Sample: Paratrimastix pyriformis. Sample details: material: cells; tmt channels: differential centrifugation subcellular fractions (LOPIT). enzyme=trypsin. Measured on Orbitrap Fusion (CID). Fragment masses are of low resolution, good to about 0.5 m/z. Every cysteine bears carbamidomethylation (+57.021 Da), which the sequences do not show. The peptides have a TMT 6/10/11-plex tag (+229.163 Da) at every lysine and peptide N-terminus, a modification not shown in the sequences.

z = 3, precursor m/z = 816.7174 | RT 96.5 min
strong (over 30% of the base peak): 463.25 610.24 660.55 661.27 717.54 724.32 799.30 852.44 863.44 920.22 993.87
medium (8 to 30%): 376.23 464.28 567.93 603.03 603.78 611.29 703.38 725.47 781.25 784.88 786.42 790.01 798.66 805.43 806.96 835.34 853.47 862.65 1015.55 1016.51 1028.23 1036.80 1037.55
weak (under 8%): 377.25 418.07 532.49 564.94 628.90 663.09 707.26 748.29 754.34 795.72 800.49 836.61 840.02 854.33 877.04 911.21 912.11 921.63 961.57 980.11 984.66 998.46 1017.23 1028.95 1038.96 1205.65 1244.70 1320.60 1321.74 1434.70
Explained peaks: {"376.23": "y1+", "463.25": "y2+", "610.24": "y3+", "724.32": "y4+", "852.44": "y5+", "1015.55": "y6+", "564.94": "y7++", "805.43": "b4+", "567.93": "b7++", "603.03": "b8++", "1320.60": "b9+", "660.55": "b9++", "717.54": "b10++", "799.30": "b11++", "862.65": "b12++", "920.22": "b13++", "993.87": "b14++", "707.26": "y4-NH3+", "835.34": "y5-NH3+", "998.46": "y6-NH3+", "790.01": "b11-H2O++", "1036.80": "b15++ or y15++", "464.28": "y2+ M+1", "611.29": "y3+ M+1", "725.47": "y4+ M+1", "853.47": "y5+ M+1", "1016.51": "y6+ M+1", "1321.74": "b9+ M+1"}
Possible sequences:
1. M[Oxidation]HCMEEAADLYQNFSK (leaning, 65%)
2. MHCM[Oxidation]EEAADLYQNFSK (doubtful, 35%)
Species: Paratrimastix pyriformis; Neutral mass: 2447.130 Da